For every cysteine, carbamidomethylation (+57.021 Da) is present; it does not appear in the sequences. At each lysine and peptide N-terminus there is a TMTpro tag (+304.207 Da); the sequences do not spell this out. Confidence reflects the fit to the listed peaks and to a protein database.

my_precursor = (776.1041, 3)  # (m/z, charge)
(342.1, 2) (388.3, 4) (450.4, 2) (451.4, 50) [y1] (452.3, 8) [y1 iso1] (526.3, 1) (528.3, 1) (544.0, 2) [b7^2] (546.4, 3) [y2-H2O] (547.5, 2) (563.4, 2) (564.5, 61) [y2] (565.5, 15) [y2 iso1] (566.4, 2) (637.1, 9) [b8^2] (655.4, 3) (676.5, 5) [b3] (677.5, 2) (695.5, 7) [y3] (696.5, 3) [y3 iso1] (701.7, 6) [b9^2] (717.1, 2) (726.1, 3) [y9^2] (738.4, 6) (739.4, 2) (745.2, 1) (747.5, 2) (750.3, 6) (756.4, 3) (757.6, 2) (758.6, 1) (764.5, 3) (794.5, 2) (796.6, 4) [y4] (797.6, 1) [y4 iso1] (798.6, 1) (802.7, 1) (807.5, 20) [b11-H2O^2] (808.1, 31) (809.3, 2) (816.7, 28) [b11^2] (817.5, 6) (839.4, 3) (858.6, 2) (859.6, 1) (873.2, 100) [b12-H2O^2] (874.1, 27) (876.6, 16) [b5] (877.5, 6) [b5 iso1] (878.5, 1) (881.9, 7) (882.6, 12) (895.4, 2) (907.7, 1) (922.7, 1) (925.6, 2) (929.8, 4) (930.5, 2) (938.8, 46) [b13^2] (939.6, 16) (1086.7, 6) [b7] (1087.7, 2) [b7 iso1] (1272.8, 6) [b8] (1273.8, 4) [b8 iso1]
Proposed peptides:
#1 IEEVTPLWEETMLK - 99%
Molecular formula: C94[13C]14H174N18[15N]4O31S
Calculated monoisotopic mass: 2325.2787 Da
Precursor error: +5.0 ppm
Bond coverage: 9 of 13
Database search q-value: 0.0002
Species: Homo sapiens
Observed mass: 2325.290 Da
Order taken from the database: I1-E3, V4-T5, P6-L7

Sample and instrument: Sample from Homo sapiens. The study maps protein targets of stereochemically defined, alkyne-tagged tryptoline acrylamide electrophiles (stereoprobes) in human cancer cells. It combines protein-directed and cysteine-directed activity-based protein profiling of compound-treated cells. Each run appears to combine several compound treatments in one multiplexed sample. Human cancer cells treated with alkynylated stereoprobes; labelled proteins enriched and analysed by multiplexed chemoproteomic LC-MS/MS on Orbitrap Fusion/Eclipse. Sample conditions: strain: Ramos; material: cells. Enzymatic digestion was performed using trypsin. The spectra were recorded with CID fragmentation. Fragment tolerance: 0.5 m/z.